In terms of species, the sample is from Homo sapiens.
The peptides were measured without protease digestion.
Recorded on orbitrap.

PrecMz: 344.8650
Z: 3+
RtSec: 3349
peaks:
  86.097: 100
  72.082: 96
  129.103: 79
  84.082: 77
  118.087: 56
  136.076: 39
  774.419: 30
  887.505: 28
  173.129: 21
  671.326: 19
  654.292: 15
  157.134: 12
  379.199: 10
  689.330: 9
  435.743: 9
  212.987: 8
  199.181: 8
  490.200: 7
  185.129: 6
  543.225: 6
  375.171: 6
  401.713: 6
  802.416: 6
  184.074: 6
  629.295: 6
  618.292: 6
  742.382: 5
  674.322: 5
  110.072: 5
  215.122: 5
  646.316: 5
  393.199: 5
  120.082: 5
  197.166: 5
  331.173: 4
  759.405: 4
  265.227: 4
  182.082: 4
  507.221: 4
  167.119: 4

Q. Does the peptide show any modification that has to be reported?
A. No.

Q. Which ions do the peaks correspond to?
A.
* 118.087 = y1
* 375.171 = b3
* 490.200 = b4
* 618.292 = b5
* 689.330 = b6
* 802.416 = b7
* 401.713 = b7++
* 671.326 = b6-H2O
* 393.199 = b7-NH3++
* 774.419 = a7
* 157.134 = AL-CO internal
* 185.129 = AL internal
* 72.082 = imm. V
* 84.082 = imm. K-NH3
* 86.097 = imm. L/I

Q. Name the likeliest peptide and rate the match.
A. KMDDKALLV [0.99]

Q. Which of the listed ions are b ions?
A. b3, b4, b5, b6 and b7.

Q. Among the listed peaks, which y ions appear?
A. y1.

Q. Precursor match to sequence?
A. Using the theoretical m/z of 344.8634, one obtains an error of +4.5 ppm.